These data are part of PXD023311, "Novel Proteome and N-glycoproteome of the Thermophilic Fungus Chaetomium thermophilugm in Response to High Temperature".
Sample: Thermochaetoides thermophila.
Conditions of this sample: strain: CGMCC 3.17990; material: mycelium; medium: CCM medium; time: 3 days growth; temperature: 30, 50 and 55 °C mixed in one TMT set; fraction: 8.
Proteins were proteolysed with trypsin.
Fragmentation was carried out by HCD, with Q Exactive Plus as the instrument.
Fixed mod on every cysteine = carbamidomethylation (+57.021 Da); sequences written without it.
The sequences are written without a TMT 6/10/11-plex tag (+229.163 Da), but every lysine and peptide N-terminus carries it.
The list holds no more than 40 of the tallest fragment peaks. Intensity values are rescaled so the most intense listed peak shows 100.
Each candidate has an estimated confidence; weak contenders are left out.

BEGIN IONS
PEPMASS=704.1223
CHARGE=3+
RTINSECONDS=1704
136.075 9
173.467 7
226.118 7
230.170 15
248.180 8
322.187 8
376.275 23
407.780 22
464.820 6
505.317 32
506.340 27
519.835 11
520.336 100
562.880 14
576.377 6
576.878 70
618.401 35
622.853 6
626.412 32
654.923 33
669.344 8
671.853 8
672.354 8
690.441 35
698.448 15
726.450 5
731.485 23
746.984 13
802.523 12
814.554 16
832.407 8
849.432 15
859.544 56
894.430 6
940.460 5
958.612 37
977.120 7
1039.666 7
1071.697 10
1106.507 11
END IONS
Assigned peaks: 520.336 = b5(2+) | 576.878 = b6(2+) | 859.544 = y6 | 958.612 = y7 | 618.401 = y3 | 690.441 = b9(2+) | 654.923 = b8(2+) | 505.317 = y2 | 626.412 = b7(2+) | 731.485 = y4 | 376.275 = y1 | 407.780 = b3(2+) | 814.554 = b3 | 698.448 = precursor-NH3(3+) | 230.170 = tag ion | 746.984 = b10(2+) | 802.523 = y5 | 1071.697 = y8 | 1039.666 = b5 | 226.118 = int. PQ
Interpretation: KINPQIVGALIEK
Est. probability: 99%
Elemental formula: C89[13C]12H175N20[15N]3O24; Intensity explained: 77%; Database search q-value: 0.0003; From protein: Putative TATA binding protein interacting protein (CTHT_0027780, G0S784); Protein positions: 87-99; Measured neutral mass: 2109.345 Da; Order not fixed by the main ion series: K1-N3, P4-Q5